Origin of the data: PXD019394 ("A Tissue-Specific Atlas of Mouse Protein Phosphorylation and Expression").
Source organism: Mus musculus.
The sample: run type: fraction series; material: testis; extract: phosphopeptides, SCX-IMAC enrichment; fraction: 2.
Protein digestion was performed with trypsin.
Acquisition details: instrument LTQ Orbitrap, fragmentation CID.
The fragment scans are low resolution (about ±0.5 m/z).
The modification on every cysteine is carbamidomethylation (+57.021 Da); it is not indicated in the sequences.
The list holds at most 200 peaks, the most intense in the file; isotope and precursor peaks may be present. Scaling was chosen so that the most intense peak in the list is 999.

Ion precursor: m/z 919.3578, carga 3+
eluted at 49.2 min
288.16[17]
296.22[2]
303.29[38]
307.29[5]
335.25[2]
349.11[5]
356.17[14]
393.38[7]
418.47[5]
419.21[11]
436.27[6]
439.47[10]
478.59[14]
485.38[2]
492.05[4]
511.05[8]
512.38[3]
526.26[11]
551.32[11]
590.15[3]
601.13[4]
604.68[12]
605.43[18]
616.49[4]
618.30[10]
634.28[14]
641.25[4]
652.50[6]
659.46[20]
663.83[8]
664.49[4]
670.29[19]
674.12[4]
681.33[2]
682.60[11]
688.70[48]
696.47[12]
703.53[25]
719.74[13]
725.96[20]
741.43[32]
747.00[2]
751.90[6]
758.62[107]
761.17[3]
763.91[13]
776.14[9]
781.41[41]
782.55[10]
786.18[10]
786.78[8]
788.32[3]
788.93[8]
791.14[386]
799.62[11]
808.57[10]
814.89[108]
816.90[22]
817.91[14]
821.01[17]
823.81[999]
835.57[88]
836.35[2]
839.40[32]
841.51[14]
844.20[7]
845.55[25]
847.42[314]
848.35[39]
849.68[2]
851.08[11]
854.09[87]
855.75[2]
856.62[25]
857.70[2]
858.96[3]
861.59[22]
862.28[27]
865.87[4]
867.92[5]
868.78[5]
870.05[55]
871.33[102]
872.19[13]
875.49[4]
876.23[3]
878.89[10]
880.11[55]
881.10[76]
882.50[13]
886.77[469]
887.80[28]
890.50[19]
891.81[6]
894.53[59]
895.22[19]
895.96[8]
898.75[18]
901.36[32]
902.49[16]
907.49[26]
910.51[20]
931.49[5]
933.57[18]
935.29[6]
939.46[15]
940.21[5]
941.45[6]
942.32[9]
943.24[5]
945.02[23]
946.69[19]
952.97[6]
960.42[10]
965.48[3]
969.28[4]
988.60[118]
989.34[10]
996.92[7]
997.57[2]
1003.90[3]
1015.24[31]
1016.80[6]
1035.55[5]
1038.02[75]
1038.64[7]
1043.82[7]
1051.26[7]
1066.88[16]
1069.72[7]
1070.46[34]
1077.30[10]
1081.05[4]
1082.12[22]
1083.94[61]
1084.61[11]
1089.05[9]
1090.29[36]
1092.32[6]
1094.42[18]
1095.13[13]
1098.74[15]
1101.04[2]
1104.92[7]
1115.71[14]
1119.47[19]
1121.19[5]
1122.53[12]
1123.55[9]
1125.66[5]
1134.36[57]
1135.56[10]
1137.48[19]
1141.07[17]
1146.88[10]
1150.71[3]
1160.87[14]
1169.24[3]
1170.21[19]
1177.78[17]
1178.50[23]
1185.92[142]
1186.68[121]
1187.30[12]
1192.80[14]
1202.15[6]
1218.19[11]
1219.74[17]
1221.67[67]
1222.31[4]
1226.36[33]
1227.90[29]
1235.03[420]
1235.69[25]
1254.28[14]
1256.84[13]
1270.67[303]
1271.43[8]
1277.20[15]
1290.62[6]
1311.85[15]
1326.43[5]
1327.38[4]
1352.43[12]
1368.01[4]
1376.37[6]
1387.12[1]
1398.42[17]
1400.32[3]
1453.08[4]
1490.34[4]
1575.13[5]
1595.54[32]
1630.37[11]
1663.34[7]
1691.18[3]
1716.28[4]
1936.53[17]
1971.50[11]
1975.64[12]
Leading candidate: SEAPPSLVSFAVS(+79.97)S(+79.97)EGT(+79.97)EHGEDQR (60%)
Neutral mass: 2755.052 Da
Peak annotations:
303.29 y2+ +QR
741.43 y6+
835.57 y13++
871.33 y14++ +A
945.02 y15++ +F
988.60 y16++ +S
1038.02 y17++ +V
1235.03 y21++
823.81 y21+++
1270.67 y22++ +A
847.42 y22+++
781.41 b8+
1090.29 y9-H2O+
862.28 y14-H2O++
1221.67 y22-H3PO4++
814.89 y22-H3PO4+++
1178.50 b22-H3PO4++
758.62 y20-H3PO4+++ or y19+++
791.14 y21-H3PO4+++ or y20+++
886.77 prec-H3PO4+++
782.55 b8+ isotope